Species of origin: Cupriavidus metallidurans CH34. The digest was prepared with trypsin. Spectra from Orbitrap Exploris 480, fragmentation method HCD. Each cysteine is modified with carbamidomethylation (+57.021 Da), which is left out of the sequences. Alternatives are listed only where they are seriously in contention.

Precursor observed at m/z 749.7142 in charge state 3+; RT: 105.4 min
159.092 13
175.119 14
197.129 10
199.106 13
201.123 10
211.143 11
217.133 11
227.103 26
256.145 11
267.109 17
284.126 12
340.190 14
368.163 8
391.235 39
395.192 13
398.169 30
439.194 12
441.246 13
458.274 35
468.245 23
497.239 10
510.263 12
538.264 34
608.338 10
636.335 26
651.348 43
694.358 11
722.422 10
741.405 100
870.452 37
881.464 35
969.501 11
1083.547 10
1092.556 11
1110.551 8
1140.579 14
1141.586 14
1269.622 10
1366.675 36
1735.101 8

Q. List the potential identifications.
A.
- HETAVLVMPEGNVEPWPVSR (prob. 0.99)

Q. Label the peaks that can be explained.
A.
- 159.092: W immonium
- 175.119: y1
- 197.129: int(PV)
- 199.106: int(PE-CO)
- 227.103: int(PE)
- 267.109: b2
- 284.126: int(PEG)
- 368.163: b3
- 398.169: int(PEGN)
- 439.194: b4
- 441.246: y4-NH3
- 458.274: y4
- 497.239: int(PEGNV)
- 538.264: b5
- 651.348: b6
- 741.405: y6
- 870.452: y7
- 881.464: b8
- 1083.547: y9
- 1140.579: y10
- 1141.586: y10 M+1
- 1269.622: y11
- 1366.675: y12

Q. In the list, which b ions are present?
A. b2, b3, b4, b5, b6 and b8.

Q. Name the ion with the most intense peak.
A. The m/z 741.405 peak is y6, meaning the last 6 residues (PWPVSR), charge 1+.